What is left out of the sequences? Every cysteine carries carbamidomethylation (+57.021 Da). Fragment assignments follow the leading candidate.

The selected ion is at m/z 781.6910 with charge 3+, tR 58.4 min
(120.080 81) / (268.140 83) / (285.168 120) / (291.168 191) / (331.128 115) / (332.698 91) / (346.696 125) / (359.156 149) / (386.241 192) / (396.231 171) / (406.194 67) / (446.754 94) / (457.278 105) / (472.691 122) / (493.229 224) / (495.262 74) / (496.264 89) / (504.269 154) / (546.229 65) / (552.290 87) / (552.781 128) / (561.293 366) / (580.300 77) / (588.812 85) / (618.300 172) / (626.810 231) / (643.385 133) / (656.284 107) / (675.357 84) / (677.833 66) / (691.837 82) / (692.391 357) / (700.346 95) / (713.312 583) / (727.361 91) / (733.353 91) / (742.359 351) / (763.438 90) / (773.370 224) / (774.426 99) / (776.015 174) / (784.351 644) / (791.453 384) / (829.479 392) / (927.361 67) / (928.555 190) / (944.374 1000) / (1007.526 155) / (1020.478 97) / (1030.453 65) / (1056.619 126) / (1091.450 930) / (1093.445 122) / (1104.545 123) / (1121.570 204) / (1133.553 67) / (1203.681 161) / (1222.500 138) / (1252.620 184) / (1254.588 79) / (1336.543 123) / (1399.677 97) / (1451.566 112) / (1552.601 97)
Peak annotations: y9+ 944.374; y10+ 1091.450; y8+ 784.351; y7+ 713.312; b8+ 791.453; b11++ 561.293; b7+ 692.391; b12++ 626.810; y5+ 493.229; b11+ 1121.570; y3+ 291.168; b12+ 1252.620; precursor-NH3+++ 776.015; b12-NH3++ 618.300; b8++ 396.231; b10+ 1007.526; b10++ 504.269; y11+ 1222.500; b11-NH3++ 552.781; b7++ 346.696; b11-NH3+ 1104.545; y12+ 1336.543; y9++ 472.691; b2+ 285.168; internal-TDN 331.128; y13+ 1451.566; y6+ 656.284; b8-NH3+ 774.426; b13+ 1399.677; y14+ 1552.601; b13++ 700.346; b9++ 446.754; b5+ 496.264; b11-H2O++ 552.290; b7-NH3+ 675.357; b2-NH3+ 268.140; b13-NH3++ 691.837; F immonium 120.080; b10-H2O++ 495.262; y4+ 406.194; y9-NH3+ 927.361; y10++ 546.229
Proposed peptide: QRPGGPVVTDNMFCAGYSDGSK (confidence 0.99)
Formula: C98H151N29O34S2
Calculated monoisotopic mass: 2342.0420 Da
Error: +3.9 ppm
Share of listed intensity explained: 74%
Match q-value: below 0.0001
Precursor neutral mass: 2342.051 Da
Residues whose order the peaks leave open: Q1-R2, P3-G5, P6-V7, G20-K22
Probable co-eluting peptide: TEQFQVSVSVAPAAK [z=2] - b3+ 359.156; y4+ 386.241; y5+ 457.278; b6+ 733.353; y9+ 829.479; y10+ 928.555; y12+ 1203.681

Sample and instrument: Enzyme: trypsin. Instrument: Orbitrap Fusion Lumos (fragmentation by HCD).